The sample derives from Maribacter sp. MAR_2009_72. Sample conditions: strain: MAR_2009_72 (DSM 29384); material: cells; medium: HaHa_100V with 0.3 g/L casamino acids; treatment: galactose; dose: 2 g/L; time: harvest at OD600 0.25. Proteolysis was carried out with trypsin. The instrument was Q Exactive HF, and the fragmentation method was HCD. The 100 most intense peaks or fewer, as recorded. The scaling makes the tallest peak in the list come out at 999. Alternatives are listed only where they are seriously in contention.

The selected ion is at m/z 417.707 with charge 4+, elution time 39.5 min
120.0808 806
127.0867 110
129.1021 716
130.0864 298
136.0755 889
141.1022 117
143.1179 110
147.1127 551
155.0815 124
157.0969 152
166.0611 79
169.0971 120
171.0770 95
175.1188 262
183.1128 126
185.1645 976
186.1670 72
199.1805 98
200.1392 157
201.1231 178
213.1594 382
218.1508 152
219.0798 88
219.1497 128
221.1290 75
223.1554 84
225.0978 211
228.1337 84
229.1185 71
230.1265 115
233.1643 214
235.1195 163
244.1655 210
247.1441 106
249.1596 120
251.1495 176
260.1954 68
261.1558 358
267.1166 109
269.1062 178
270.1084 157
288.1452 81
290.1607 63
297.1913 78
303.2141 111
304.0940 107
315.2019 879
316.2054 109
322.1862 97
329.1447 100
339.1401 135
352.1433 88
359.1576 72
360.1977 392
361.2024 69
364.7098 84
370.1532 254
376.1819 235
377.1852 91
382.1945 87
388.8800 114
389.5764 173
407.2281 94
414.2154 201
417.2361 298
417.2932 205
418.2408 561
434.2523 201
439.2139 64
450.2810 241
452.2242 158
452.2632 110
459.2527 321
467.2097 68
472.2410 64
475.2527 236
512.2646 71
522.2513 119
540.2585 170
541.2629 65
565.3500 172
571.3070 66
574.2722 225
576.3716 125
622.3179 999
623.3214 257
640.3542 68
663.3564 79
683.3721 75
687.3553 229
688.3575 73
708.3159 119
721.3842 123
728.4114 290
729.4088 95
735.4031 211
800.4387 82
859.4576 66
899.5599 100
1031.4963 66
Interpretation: TMHLGPGDMYLHPAK - very strong
Modified residues: none; Molecular formula: C74H114N20O20S2; Calculated mass: 1666.7960 Da; Bond coverage: 10 of 14; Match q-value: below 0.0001; Order not shown by the fragments: T1-H3, L4-G5, G7-D8
Annotated peaks: y1-H2O (129.10); y1-NH3 (130.09); imm(Y) (136.08); y1 (147.11); y2-H2O (200.14); y2-NH3 (201.12); y2 (218.15); int(PGD) (270.11); y3-H2O (297.19); int(GDM) (304.09); y3 (315.20); y3 iso1 (316.21); b3-H2O (352.14); y6²⁺ (364.71); b3 (370.15); int(YLH) (414.22); y4-H2O (434.25); int(MHLG) (439.21); y4 (452.26); a5 (512.26); b5-H2O (522.25); b5 (540.26); b5 iso1 (541.26); y5 (565.35); y6 (728.41); y6 iso1 (729.41); y7 (859.46); y9 (1031.50)